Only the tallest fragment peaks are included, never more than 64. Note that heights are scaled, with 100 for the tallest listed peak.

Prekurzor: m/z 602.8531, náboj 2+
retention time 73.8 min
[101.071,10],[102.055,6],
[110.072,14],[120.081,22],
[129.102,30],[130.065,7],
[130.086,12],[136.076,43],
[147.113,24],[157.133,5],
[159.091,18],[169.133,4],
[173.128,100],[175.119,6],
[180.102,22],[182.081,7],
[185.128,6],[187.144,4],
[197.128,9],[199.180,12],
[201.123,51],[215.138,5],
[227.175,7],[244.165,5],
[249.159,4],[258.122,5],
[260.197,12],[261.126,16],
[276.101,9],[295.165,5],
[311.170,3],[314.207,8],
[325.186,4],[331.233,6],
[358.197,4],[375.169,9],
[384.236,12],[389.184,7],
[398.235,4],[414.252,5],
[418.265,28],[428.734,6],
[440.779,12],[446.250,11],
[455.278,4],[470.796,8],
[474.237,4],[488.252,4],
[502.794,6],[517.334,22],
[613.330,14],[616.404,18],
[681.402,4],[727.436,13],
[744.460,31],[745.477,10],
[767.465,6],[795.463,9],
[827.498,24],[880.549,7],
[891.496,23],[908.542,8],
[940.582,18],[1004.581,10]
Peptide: SIIM[Oxidation]QVVSALK
ID confidence: secure
PTMs: oxidation on M4 | Elemental formula: C53H97N13O16S | Error: +1.6 ppm | Explained intensity: 65% | Backbone bonds with an ion: 9 of 10 | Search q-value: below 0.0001 | Residues the ladder does not order: S1-I2
Fragment ions: 147.113 (y1); 260.197 (y2); 331.233 (y3); 418.265 (y4); 517.334 (y5); 616.404 (y6); 744.460 (y7); 891.496 (y8); 446.250 (y8^2); 1004.581 (y9); 502.794 (y9^2); 201.123 (b2); 314.207 (b3); 129.102 (y1-H2O); 130.086 (y1-NH3); 727.436 (y7-NH3); 827.498 (y8-CH4SO); 414.252 (y8-CH4SO^2); 940.582 (y9-CH4SO); 470.796 (y9-CH4SO^2); 173.128 (a2); 157.133 (int(AL-CO)); 185.128 (int(AL)); 199.180 (int(II-CO)); 227.175 (int(II)); 261.126 (int(IM[Oxidation])); 276.101 (int(M[Oxidation]Q)); 375.169 (int(M[Oxidation]QV)); 389.184 (int(IM[Oxidation]Q)); 474.237 (int(M[Oxidation]QVV)); 488.252 (int(IM[Oxidation]QV)); 101.071 (imm(Q))

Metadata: The analysed material came from Drosophila melanogaster. Proteins were subjected to digestion with trypsin. Data were collected with HCD fragmentation on Q Exactive.